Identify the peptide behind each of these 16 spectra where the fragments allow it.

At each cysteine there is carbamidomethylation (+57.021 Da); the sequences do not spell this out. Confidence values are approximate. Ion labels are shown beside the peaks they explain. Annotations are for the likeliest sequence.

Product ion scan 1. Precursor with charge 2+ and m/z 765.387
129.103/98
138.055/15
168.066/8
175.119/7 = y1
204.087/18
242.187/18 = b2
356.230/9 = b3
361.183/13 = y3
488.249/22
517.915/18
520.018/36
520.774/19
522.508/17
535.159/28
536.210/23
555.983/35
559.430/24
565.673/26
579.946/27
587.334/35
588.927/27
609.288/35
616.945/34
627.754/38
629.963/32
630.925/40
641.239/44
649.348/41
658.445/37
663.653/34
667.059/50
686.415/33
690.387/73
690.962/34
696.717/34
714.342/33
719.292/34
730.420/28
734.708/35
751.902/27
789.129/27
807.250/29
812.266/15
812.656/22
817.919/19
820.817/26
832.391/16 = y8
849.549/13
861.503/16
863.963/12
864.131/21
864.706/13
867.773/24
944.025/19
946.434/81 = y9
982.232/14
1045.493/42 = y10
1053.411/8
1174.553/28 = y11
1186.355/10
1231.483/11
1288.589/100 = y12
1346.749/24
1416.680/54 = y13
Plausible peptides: {"IKNEVNNAQSAGER": "firm"}
PTMs: none; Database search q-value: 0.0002; Residues the ladder does not order: N7-A11, G12-E13

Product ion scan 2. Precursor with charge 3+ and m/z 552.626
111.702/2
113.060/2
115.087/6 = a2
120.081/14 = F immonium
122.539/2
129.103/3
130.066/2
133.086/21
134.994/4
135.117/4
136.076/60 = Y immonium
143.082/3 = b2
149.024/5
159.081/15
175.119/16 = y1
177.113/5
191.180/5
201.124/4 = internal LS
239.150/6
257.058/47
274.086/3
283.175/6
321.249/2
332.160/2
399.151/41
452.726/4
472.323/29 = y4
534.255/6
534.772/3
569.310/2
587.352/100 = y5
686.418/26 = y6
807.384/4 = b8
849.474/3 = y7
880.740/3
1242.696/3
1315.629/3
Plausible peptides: {"AATTFLSDYVDALLR": "good"}
PTMs: none; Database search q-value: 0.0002; Residues the ladder does not order: T3-D8, A12-L14

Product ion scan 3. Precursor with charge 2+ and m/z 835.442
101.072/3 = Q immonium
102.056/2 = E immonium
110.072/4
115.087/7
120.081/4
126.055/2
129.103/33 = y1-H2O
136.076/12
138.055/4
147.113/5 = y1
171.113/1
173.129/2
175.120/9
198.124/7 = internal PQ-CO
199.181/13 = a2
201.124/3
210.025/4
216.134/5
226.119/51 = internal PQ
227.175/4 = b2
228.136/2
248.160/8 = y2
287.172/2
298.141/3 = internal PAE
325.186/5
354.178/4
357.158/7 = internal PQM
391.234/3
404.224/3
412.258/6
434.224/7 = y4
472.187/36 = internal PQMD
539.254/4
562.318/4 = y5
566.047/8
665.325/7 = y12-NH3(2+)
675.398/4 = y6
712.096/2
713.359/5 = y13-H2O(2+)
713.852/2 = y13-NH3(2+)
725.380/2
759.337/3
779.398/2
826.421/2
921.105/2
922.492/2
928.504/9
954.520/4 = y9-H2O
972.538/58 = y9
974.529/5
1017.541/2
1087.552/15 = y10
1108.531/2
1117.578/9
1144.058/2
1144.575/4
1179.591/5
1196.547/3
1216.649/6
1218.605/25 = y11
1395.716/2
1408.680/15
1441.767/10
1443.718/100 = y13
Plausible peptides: {"LLPQMDPAELKGETK": "firm"}
PTMs: none; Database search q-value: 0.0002; Residues the ladder does not order: P3-Q4, P7-E9, G12-E13

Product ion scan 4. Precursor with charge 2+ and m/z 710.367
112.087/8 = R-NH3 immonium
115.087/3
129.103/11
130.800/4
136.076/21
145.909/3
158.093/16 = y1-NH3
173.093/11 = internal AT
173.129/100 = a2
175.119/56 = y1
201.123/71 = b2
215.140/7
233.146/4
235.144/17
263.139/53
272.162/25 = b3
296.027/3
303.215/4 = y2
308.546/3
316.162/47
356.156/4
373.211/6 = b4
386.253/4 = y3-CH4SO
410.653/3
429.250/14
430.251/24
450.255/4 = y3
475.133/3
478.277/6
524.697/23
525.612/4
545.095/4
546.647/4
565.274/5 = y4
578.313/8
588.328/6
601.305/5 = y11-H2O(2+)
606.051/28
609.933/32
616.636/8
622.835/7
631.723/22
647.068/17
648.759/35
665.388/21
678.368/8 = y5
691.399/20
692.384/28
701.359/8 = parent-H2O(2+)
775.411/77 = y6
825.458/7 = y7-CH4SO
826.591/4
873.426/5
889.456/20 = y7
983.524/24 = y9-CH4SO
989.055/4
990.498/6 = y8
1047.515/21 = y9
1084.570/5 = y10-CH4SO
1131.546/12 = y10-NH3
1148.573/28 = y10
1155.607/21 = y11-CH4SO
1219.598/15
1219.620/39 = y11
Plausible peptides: {"SIATGTNPIDM(+15.99)KR": "firm"}
PTMs: oxidation on M11; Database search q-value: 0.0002; Residues the ladder does not order: S1-I2

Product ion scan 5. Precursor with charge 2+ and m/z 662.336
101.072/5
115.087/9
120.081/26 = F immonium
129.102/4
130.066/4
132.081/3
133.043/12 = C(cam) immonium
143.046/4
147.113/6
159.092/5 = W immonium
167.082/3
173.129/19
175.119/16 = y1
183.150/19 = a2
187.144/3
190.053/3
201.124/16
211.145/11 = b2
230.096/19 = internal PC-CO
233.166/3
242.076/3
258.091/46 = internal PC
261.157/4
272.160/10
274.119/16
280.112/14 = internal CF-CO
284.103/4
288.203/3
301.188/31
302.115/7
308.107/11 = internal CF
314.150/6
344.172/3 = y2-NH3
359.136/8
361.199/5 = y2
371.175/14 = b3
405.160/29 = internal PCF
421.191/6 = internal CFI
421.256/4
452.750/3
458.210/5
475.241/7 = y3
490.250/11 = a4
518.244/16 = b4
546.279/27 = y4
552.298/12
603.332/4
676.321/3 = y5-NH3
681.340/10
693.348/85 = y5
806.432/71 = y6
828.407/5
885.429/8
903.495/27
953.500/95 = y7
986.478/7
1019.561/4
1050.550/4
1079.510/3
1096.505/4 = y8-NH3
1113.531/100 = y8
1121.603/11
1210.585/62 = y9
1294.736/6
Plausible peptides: {"LPCFIFANWR": "firm"}
PTMs: only the fixed ones; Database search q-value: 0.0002; Residues the ladder does not order: none

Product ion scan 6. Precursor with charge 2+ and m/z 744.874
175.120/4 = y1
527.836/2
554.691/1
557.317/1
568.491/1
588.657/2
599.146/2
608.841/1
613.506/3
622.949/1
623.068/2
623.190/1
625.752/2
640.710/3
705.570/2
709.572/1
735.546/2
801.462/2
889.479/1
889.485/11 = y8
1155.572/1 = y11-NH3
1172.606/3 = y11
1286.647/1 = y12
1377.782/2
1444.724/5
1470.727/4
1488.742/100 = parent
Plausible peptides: {"TTNPADSSVGRVER": "good"}
PTMs: none; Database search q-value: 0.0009; Residues the ladder does not order: P4-D6, S7-E13

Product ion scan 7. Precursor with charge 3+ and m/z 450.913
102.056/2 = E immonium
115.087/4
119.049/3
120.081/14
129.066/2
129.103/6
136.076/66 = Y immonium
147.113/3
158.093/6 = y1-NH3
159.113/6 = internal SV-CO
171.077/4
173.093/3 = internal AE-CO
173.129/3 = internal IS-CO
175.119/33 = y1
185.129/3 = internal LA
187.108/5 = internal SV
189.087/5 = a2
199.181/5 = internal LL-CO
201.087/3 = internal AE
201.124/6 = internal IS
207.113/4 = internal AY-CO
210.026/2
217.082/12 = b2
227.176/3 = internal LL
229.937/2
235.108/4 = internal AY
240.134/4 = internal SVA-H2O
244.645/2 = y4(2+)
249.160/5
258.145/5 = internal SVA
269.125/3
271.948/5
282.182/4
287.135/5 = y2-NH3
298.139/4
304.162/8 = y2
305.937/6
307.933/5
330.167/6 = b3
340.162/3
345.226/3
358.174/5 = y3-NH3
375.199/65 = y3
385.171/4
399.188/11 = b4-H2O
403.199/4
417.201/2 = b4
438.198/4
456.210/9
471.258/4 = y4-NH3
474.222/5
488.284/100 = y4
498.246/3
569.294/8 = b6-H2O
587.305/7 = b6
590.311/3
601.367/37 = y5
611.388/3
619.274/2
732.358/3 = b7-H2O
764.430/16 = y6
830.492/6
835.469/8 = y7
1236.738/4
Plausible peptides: {"TDISVAYLLAER": "firm"}
PTMs: none; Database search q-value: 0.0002; Residues the ladder does not order: T1-D2

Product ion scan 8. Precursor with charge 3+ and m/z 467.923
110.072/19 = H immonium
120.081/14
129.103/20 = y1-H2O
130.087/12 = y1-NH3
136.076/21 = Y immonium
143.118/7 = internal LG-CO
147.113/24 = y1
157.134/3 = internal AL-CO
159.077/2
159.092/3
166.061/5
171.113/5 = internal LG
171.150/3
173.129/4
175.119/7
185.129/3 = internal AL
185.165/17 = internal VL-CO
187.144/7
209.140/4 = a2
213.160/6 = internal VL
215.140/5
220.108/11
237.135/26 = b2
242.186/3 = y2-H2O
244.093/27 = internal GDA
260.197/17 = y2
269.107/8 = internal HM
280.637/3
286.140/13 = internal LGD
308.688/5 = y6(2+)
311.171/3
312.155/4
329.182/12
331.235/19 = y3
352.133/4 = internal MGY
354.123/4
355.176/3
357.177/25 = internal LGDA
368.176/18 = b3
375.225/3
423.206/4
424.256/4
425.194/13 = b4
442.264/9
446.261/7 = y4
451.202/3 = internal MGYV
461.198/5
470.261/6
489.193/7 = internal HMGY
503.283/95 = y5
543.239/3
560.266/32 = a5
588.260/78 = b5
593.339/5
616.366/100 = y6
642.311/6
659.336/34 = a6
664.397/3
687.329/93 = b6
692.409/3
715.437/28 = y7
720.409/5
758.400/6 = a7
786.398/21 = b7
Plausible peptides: {"VHMGYVVLGDALK": "firm"}
PTMs: none; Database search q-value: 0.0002; Residues the ladder does not order: V1-H2

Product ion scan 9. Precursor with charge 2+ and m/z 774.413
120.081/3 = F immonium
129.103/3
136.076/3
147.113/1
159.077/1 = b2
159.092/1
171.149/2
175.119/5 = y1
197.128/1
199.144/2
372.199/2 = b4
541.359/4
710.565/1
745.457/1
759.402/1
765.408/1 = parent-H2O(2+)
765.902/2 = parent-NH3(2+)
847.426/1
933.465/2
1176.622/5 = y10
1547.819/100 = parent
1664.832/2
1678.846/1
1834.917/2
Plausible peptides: {"SAGRPSEELFSLVR": "tentative"}

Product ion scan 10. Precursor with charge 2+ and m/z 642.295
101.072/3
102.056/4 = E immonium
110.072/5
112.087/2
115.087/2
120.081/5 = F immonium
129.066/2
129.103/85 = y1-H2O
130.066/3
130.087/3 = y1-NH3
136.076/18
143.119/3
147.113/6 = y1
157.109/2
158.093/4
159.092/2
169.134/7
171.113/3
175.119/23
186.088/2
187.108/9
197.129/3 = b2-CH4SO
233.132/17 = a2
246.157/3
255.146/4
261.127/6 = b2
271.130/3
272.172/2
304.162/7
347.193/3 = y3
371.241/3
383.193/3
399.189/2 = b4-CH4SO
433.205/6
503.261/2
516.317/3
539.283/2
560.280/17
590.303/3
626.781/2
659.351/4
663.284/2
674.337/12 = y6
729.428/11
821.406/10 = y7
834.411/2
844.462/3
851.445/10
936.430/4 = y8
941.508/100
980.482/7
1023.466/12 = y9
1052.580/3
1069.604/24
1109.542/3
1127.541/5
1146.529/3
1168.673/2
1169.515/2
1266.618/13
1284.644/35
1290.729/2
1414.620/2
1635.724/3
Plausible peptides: {"M(+15.99)LSDFPTEAEK": "good"}
PTMs: oxidation on M1; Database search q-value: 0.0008; Residues the ladder does not order: M1-L2, P6-E8, A9-E10

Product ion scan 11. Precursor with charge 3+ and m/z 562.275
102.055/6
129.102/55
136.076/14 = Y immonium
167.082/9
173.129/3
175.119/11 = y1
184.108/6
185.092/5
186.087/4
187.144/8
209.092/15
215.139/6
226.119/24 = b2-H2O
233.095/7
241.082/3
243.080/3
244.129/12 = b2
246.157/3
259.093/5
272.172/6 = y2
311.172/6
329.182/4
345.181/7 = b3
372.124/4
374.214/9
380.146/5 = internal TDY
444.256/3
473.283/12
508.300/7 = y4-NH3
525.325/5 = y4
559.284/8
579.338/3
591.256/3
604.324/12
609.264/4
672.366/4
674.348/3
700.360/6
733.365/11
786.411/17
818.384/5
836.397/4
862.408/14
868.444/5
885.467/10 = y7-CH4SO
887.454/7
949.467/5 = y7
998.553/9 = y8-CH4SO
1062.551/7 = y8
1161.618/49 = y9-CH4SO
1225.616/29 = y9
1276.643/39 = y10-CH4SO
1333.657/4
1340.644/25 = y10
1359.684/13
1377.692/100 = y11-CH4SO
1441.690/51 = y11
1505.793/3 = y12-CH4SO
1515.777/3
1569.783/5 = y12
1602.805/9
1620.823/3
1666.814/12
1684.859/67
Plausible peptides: {"DKTDYIM(+15.99)YNPRPR": "firm"}
PTMs: oxidation on M7; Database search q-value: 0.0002; Residues the ladder does not order: M7-N9, P10-R11

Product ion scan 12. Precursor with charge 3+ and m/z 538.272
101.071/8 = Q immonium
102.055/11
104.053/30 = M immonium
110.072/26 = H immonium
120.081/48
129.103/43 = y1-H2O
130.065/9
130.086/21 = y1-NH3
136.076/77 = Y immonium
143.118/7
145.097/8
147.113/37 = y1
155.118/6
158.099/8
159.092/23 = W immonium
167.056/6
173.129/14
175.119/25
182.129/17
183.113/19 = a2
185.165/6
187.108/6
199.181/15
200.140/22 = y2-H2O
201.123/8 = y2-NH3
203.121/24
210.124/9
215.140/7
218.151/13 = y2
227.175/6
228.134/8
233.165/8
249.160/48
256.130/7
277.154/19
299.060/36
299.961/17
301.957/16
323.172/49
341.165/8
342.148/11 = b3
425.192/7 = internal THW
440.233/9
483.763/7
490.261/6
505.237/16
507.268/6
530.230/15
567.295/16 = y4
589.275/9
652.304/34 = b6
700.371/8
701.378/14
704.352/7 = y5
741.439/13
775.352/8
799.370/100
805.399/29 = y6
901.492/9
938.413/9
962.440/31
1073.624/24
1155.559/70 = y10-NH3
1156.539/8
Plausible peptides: {"(-17.03)-QVMVPNGVTHWYAK": "firm"}
PTMs: cyclisation to pyroglutamate on the N-terminus; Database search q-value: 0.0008; Residues the ladder does not order: Q1-M3, V4-N6, G7-V8, W11-Y12

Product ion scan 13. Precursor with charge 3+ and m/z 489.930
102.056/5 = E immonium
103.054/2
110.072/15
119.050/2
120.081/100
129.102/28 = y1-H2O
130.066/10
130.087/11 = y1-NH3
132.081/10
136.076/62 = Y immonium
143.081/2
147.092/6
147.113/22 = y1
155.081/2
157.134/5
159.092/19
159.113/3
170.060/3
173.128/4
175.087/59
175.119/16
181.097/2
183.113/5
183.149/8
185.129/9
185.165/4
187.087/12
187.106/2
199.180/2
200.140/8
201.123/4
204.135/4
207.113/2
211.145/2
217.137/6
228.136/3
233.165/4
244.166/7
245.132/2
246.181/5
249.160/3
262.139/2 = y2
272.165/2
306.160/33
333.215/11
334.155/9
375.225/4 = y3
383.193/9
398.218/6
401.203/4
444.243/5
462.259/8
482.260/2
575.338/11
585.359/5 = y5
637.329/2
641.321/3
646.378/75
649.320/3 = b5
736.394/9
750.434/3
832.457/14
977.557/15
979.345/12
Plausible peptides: {"KYDEIYAPLLDK": "good"}
PTMs: none; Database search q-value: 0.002; Residues the ladder does not order: K1-I5, Y6-A7, P8-L9

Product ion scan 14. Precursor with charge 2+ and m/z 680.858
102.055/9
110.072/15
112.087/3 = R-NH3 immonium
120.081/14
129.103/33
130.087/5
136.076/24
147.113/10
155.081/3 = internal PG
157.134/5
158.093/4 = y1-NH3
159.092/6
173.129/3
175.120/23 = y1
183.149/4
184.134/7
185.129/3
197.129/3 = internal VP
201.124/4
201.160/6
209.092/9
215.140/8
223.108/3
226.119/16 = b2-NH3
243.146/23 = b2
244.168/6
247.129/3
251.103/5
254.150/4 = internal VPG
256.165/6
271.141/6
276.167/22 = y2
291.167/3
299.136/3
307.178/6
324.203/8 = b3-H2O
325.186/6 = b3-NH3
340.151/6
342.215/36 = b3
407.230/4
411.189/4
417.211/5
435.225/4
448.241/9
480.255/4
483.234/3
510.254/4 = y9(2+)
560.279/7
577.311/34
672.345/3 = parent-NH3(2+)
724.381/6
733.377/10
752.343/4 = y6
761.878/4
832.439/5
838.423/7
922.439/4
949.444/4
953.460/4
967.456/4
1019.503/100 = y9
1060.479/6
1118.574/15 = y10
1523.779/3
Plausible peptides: {"NKVPGIMMVDTR": "firm"}
PTMs: none; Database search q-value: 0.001; Residues the ladder does not order: N1-K2, P4-I6, M7-D10

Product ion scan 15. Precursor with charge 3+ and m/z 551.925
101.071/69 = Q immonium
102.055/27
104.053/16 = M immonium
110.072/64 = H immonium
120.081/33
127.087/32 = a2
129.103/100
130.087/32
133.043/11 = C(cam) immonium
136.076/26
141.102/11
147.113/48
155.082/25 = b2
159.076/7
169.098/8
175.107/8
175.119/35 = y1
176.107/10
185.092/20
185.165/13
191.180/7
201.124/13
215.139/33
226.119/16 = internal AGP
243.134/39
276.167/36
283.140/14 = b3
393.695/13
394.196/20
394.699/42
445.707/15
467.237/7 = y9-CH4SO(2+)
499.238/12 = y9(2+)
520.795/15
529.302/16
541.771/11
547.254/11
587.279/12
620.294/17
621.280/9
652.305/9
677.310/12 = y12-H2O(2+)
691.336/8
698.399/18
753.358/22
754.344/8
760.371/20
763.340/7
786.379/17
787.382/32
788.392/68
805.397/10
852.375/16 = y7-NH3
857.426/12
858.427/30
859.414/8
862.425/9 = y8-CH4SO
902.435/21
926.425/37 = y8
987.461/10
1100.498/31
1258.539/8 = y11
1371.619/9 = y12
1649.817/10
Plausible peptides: {"GPQLTCAGPAHM(+15.99)QNR": "good"}
PTMs: oxidation on M12; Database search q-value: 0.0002; Residues the ladder does not order: G1-P2, T5-C6, G8-N14

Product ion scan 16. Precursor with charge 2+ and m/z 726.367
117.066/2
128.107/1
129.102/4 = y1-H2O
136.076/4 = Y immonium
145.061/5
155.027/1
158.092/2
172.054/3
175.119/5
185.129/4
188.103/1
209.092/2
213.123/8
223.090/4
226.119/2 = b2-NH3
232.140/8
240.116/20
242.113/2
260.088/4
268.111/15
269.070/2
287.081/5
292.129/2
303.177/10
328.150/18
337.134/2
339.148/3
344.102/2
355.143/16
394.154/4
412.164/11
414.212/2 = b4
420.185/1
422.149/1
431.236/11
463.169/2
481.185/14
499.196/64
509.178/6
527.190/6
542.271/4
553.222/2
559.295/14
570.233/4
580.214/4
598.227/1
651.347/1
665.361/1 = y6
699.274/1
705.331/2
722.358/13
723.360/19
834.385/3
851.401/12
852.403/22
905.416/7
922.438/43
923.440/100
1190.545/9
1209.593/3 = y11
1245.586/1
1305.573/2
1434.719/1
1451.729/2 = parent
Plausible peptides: {"NKGNELMGLANYK": "fair", "YSRPTVRCQAGR as its M+1 isotope": "speculative"}

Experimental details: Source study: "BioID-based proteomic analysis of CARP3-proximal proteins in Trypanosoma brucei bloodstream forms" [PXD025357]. Sample from Trypanosoma brucei. Proteins were cut into peptides with trypsin. Mass spectrometer used: Q Exactive. The software merged each recognised isotope cluster into one peak at charge 1.